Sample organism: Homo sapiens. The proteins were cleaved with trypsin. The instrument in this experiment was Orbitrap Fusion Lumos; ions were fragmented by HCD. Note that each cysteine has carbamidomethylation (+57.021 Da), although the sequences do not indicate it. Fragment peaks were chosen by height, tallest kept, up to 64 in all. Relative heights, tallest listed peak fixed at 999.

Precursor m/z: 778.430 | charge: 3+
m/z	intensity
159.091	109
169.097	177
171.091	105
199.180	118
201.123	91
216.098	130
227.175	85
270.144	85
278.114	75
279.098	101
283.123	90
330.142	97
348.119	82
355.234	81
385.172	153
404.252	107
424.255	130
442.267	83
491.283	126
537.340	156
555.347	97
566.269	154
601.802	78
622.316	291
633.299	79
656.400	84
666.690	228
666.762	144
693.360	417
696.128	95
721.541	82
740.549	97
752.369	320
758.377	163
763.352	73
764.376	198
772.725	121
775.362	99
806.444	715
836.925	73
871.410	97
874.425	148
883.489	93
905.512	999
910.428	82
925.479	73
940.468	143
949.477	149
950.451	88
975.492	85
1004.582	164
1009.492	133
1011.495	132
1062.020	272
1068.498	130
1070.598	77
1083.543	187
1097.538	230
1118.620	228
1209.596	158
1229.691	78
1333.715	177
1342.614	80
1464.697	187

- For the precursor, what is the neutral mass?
  By the relation M = (m/z − 1.00728) × 3, M is 2332.268 Da.

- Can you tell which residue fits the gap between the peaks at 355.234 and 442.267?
  The spacing comes out at 87.033. That corresponds to serine (S), residue mass 87.032.

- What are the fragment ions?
  404.252 [y4]; 491.283 [y5]; 693.360 [y7]; 806.444 [y8]; 905.512 [y9]; 1004.582 [y10]; 1118.620 [y11]; 1333.715 [y13]; 227.175 [b2]; 355.234 [b3]; 442.267 [b4]; 555.347 [b5]; 656.400 [b6]; 424.255 [b4-H2O]; 537.340 [b5-H2O]; 883.489 [b9-H2O]; 199.180 [a2]; 201.123 [internal SI]; 216.098 [internal QS]; 330.142 [internal SQN]

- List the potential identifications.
  LIQSITGTSVSQNVVIAMSGISK [99%]

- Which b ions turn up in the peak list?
  b2, b3, b4, b5 and b6.

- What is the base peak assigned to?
  Ion: y9. m/z: 905.512. Corresponds to the last 9 residues (VIAMSGISK), charge 1+.